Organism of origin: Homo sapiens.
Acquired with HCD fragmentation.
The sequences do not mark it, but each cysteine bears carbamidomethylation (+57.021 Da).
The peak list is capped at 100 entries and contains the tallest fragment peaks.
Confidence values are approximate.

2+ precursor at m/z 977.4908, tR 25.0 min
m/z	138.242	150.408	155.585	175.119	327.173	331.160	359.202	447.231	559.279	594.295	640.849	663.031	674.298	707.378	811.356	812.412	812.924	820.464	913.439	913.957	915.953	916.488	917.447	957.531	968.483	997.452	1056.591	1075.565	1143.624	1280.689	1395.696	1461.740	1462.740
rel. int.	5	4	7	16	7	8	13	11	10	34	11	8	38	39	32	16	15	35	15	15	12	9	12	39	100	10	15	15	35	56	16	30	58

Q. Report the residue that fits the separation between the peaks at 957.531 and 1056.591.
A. For a gap of 99.060, the match is valine (V), with residue mass 99.068.

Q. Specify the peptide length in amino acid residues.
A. 17 amino acid residues.

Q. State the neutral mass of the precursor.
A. 1952.967 Da, which is the difference m/z − 1.00728 multiplied by 2.

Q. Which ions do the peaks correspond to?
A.
m/z 175.119: y1
m/z 447.231: y4
m/z 594.295: y5
m/z 707.378: y6
m/z 820.464: y7
m/z 957.531: y8
m/z 1056.591: y9
m/z 1143.624: y10
m/z 1280.689: y11
m/z 640.849: y11(2+)
m/z 1395.696: y12
m/z 812.412: y14(2+)
m/z 913.439: y16(2+)
m/z 331.160: b3
m/z 559.279: b5
m/z 674.298: b6
m/z 811.356: b7
m/z 997.452: b9
m/z 968.483: parent-18(2+)

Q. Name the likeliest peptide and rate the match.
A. KSDVEDHSVHLLFSANR (0.99)

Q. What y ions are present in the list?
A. y1, y4, y5, y6, y7, y8, y9, y10, y11, y12, y14 and y16.

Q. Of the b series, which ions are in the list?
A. b3, b5, b6, b7 and b9.

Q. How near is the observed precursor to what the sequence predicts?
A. The deviation from the calculated m/z of 977.4925 is -1.7 ppm.

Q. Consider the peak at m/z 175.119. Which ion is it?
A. The peak at m/z 175.119 is the ion y1, which here means the last residue (R), charge 1+.